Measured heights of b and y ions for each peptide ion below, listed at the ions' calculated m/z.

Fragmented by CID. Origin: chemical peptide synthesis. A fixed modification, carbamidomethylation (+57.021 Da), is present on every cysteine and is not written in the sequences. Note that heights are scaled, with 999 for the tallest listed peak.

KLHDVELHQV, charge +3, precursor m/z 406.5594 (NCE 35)
* 190.126 (11) b3^2
* 242.186 (11) b2
* 246.145 (96) y2
* 247.640 (202) b4^2
* 248.648 (32) y4^2
* 297.174 (510) b5^2
* 313.169 (21) y5^2
* 361.695 (999) b6^2
* 362.703 (372) y6^2
* 379.245 (128) b3
* 383.204 (96) y3
* 418.237 (42) b7^2
* 486.767 (521) b8^2
* 488.746 (53) y8^2
* 494.272 (298) b4
* 496.288 (393) y4
* 545.288 (202) y9^2
* 550.796 (425) b9^2
* 593.341 (21) b5
* 625.330 (627) y5
* 722.383 (11) b6
* 724.399 (128) y6
* 835.467 (21) b7
* 839.426 (11) y7

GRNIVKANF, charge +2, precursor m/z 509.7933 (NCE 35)
* 166.086 (40) y1
* 214.130 (30) b2
* 221.132 (30) b4^2
* 270.666 (20) b5^2
* 280.129 (140) y2
* 328.173 (70) b3
* 334.714 (20) b6^2
* 346.211 (30) y6^2
* 351.166 (80) y3
* 370.232 (280) b7^2
* 427.254 (250) b8^2
* 441.257 (210) b4
* 479.261 (330) y4
* 481.283 (20) y8^2
* 540.325 (999) b5
* 578.330 (80) y5
* 668.420 (689) b6
* 691.414 (20) y6
* 739.457 (380) b7
* 805.457 (40) y7

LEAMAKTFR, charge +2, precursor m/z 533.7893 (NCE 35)
* 175.119 (30) y1
* 243.134 (160) b2
* 311.687 (20) y5^2
* 314.171 (150) b3
* 322.187 (40) y2
* 377.207 (60) y6^2
* 412.726 (999) y7^2
* 423.235 (160) y3
* 445.212 (30) b4
* 477.247 (220) y8^2
* 516.249 (130) b5
* 551.330 (180) y4
* 622.367 (270) y5
* 745.391 (20) b7
* 753.408 (180) y6
* 824.445 (370) y7
* 892.460 (20) b8
* 953.487 (20) y8

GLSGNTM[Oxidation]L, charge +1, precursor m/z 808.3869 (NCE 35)
* 279.137 (70) y2
* 380.185 (240) y3
* 429.209 (50) b5
* 494.228 (120) y4
* 530.257 (170) b6
* 551.249 (190) y5
* 638.281 (999) y6
* 677.292 (310) b7
* 751.365 (10) y7

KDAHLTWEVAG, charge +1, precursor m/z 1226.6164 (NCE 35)
* 452.225 (20) b4
* 565.309 (100) b5
* 666.357 (80) b6
* 852.436 (200) b7
* 912.457 (40) y8
* 981.479 (380) b8
* 983.495 (160) y9
* 1080.547 (999) b9
* 1098.521 (50) y10
* 1151.584 (969) b10

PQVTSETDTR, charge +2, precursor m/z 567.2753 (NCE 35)
* 175.119 (20) y1
* 226.119 (440) b2
* 276.167 (709) y2
* 325.187 (260) b3
* 391.194 (20) y3
* 405.185 (10) y7^2
* 426.235 (80) b4
* 492.241 (110) y4
* 513.267 (40) b5
* 518.749 (50) y9^2
* 621.284 (100) y5
* 642.309 (50) b6
* 708.316 (280) y6
* 743.357 (20) b7
* 809.364 (789) y7
* 858.384 (779) b8
* 908.432 (999) y8
* 959.432 (10) b9
* 1036.491 (50) y9

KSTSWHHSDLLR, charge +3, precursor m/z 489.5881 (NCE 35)
* 175.119 (20) y1
* 364.180 (20) b6^2
* 370.706 (290) y6^2
* 401.287 (70) y3
* 432.709 (50) b7^2
* 439.236 (40) y7^2
* 476.225 (20) b8^2
* 516.314 (50) y4
* 532.275 (30) y8^2
* 533.739 (30) b9^2
* 575.791 (60) y9^2
* 590.293 (20) b5
* 603.346 (180) y5
* 626.315 (120) y10^2
* 646.823 (20) b11^2
* 669.831 (999) y11^2
* 727.352 (80) b6
* 740.405 (80) y6
* 877.464 (20) y7

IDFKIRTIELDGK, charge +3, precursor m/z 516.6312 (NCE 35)
* 204.134 (278) y2
* 229.118 (76) b2
* 281.148 (38) y5^2
* 376.187 (25) b3
* 387.237 (25) b6^2
* 388.213 (13) y7^2
* 432.245 (51) y4
* 437.761 (25) b7^2
* 466.264 (51) y8^2
* 494.303 (89) b8^2
* 504.282 (76) b4
* 522.806 (89) y9^2
* 558.824 (278) b9^2
* 561.288 (38) y5
* 586.854 (114) y10^2
* 615.366 (38) b10^2
* 617.366 (38) b5
* 660.388 (999) y11^2
* 672.880 (948) b11^2
* 701.390 (51) b12^2
* 717.901 (569) y12^2
* 775.420 (25) y7
* 1116.641 (38) b9

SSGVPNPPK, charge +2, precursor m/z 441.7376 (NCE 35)
* 147.113 (20) y1
* 175.071 (60) b2
* 232.093 (60) b3
* 276.661 (10) y5^2
* 331.161 (440) b4
* 341.218 (60) y3
* 354.706 (10) y7^2
* 398.222 (20) y8^2
* 542.257 (40) b6
* 552.314 (999) y5
* 651.382 (20) y6
* 708.404 (190) y7

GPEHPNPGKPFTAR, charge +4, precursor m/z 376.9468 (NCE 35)
* 155.081 (40) b2
* 175.119 (10) y1
* 246.156 (20) y2
* 284.124 (20) b3
* 291.836 (170) y8^3
* 296.166 (90) y5^2
* 316.643 (110) b6^2
* 337.838 (70) b10^3
* 347.204 (50) y3
* 360.214 (30) y6^2
* 362.201 (999) y10^3
* 365.169 (20) b7^2
* 388.724 (30) y7^2
* 393.680 (90) b8^2
* 407.888 (80) y11^3
* 421.183 (120) b4
* 437.251 (969) y8^2
* 444.223 (10) b13^3
* 450.902 (320) y12^3
* 457.728 (70) b9^2
* 483.253 (70) y13^3
* 494.272 (70) y4
* 518.236 (40) b5
* 542.799 (140) y10^2
* 591.325 (130) y5
* 632.279 (30) b6

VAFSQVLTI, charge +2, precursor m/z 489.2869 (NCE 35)
* 171.113 (30) b2
* 233.150 (689) y2
* 318.181 (60) b3
* 346.234 (430) y3
* 405.213 (30) b4
* 445.302 (529) y4
* 533.272 (450) b5
* 573.361 (50) y5
* 632.340 (599) b6
* 660.393 (70) y6
* 745.424 (999) b7
* 807.461 (40) y7
* 846.472 (559) b8
* 878.498 (10) y8

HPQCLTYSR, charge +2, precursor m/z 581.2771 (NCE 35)
* 235.119 (200) b2
* 512.748 (999) y8^2
* 526.262 (20) y4
* 639.346 (20) y5
* 799.377 (140) y6
* 927.435 (340) y7
* 1024.488 (120) y8

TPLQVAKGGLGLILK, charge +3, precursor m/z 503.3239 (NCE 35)
* 147.113 (16) y1
* 199.108 (95) b2
* 260.197 (63) y2
* 312.192 (79) b3
* 328.739 (32) y6^2
* 357.250 (32) y7^2
* 369.729 (32) b7^2
* 373.281 (48) y3
* 385.760 (32) y8^2
* 398.240 (32) b8^2
* 426.751 (16) b9^2
* 440.250 (111) b4
* 449.808 (111) y9^2
* 483.293 (63) b10^2
* 485.326 (460) y10^2
* 486.365 (174) y4
* 511.803 (32) b11^2
* 534.861 (492) y11^2
* 539.319 (79) b5
* 543.386 (206) y5
* 568.345 (95) b12^2
* 598.890 (571) y12^2
* 610.356 (127) b6
* 624.887 (143) b13^2
* 655.432 (999) y13^2
* 656.471 (143) y6
* 681.429 (95) b14^2
* 703.958 (349) y14^2
* 713.492 (48) y7
* 738.451 (32) b7
* 770.513 (206) y8